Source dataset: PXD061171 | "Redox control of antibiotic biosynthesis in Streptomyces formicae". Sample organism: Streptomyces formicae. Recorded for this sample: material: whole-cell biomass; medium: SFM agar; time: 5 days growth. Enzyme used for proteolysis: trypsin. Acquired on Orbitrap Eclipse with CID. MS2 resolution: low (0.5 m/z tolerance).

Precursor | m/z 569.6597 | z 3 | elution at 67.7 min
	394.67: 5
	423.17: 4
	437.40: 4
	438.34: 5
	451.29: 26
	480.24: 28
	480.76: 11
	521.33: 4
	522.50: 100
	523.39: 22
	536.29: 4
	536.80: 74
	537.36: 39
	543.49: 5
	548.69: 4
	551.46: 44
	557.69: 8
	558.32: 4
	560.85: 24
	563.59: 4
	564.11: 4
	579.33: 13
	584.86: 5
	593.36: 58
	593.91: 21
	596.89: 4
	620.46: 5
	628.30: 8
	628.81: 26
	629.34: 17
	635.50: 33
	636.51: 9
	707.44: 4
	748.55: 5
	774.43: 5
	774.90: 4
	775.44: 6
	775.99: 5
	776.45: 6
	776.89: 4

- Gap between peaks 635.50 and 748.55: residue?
  With a residue mass of 113.08, leucine or isoleucine (L/I) matches the gap of 113.05.

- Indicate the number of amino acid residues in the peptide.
  Peptide length = 9 residues.

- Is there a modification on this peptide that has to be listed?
  Yes. On the peptide: a TMTpro tag on the N-terminus, carbamidomethylation on C3 and a TMTpro tag on K9.

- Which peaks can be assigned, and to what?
  y1 +K[+304.2071] 451.29; y2 +A 522.50; y3 +L 635.50; y4 +L 748.55; b2 +[+304.2071]-WH 628.30; b5^2 +C[+57.0215]GN 480.24; b6^2 +L 536.80; b7^2 +L 593.36; b8^2 +A 628.81; y2 M+1 523.39; y3 M+1 636.51

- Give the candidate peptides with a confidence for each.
  [+304.2071]-WHC[+57.0215]GNLLAK[+304.2071]
Confidence in the match: 99%

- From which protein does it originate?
  Streptogrisin-C (Serine protease C) (SGPC) (KY5_6144, A0A291QHT4), residues 314 to 322.